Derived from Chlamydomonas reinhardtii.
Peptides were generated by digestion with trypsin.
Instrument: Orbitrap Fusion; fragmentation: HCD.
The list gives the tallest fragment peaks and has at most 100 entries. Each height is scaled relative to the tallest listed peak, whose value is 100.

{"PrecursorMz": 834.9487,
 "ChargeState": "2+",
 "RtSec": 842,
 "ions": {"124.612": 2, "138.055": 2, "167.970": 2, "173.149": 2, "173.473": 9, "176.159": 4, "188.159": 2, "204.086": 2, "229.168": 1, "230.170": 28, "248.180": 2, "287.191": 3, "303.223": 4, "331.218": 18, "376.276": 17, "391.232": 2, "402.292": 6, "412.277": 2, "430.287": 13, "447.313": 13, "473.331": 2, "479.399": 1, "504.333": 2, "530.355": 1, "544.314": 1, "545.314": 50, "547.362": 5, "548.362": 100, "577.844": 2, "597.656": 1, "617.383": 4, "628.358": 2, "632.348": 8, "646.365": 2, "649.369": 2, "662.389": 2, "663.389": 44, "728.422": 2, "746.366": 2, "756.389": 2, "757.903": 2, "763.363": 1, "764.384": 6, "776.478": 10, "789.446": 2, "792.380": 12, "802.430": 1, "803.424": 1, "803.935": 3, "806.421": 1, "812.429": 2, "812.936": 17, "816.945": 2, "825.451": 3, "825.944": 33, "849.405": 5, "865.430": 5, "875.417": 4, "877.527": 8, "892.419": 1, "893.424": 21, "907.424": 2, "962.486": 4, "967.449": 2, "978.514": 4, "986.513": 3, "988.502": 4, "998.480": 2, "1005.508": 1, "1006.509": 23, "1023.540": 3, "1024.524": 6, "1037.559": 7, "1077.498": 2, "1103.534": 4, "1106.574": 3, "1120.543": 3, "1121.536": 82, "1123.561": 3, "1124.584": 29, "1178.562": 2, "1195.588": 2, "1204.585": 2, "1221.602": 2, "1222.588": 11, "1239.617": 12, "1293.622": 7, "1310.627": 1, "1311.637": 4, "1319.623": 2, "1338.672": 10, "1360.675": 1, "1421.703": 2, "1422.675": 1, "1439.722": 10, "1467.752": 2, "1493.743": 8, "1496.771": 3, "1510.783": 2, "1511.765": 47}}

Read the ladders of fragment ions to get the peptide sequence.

Precursor m/z 834.9487 at 2+ works out to 1667.883 Da neutral mass.

y series, read from the C-terminus, beginning at water plus a proton (19.018):
y1 376.276: +357.258 = K(+229.16)
y2 447.313: +71.037 = A
y3 548.362: +101.049 = T
y4 663.389: +115.027 = perhaps D
y5 776.478: +113.089 = L/I
y6 877.527: +101.049 = T
y7 1037.559: +160.032 = C(+57.02)
y8 1124.584: +87.025 = S
y9 1239.617: +115.033 = D
y10 1338.672: +99.055 = V
What remains between the final y ion and the whole peptide (MH+)? 330.22 = T with the terminal +229.16

b series, N-terminal end first, starting from the mass of a proton (1.007):
b1 331.218: +330.211 = T with the terminal +229.16
b2 430.287: +99.069 = V
b3 545.314: +115.027 = D
b4 632.348: +87.034 = S
b5 792.380: +160.032 = C(+57.02)
b6 893.424: +101.044 = T
b7 1006.509: +113.085 = L/I
b8 1121.536: +115.027 = perhaps D
b9 1222.588: +101.052 = T
b10 1293.622: +71.034 = A
Mass difference, last b ion to MH+ minus H2O: 357.26 = K(+229.16)

So far the sequence reads [TMT6plex]-TVDSC[Carbamidomethyl]TL[115.027 Da]TAK[TMT6plex], with masses in place of the unread parts. I and L are not distinguished.

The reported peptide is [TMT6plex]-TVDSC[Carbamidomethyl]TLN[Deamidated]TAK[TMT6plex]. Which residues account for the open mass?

115.027 = N[Deamidated] (calculated 115.027)
Whole peptide: calculated 1667.881 Da, measured 1667.883.

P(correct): 99%
Peaks accounted for: 376.28 is y1 +K[TMT6plex] | 447.31 is y2 +A | 548.36 is y3 +T | 663.39 is y4 +N[Deamidated] | 776.48 is y5 +L | 877.53 is y6 +T | 1037.56 is y7 +C[Carbamidomethyl] | 1124.58 is y8 +S | 1239.62 is y9 +D | 1338.67 is y10 +V | 331.22 is b1 +[TMT6plex]-T | 430.29 is b2 +V | 545.31 is b3 +D | 632.35 is b4 +S | 792.38 is b5 +C[Carbamidomethyl] | 893.42 is b6 +T | 1006.51 is b7 +L | 1121.54 is b8 +N[Deamidated] | 1222.59 is b9 +T | 1293.62 is b10 +A | 530.36 is y3-H2O | 646.37 is y4-NH3 | 1106.57 is y8-H2O | 1221.60 is y9-H2O | 412.28 is b2-H2O | 875.42 is b6-H2O | 988.50 is b7-H2O | 1103.53 is b8-H2O | 303.22 is a1 | 402.29 is a2 | 764.38 is a5 | 865.43 is a6 | 978.51 is a7 | 825.94 is precursor-H2O^2 | 230.17 is cleaved tag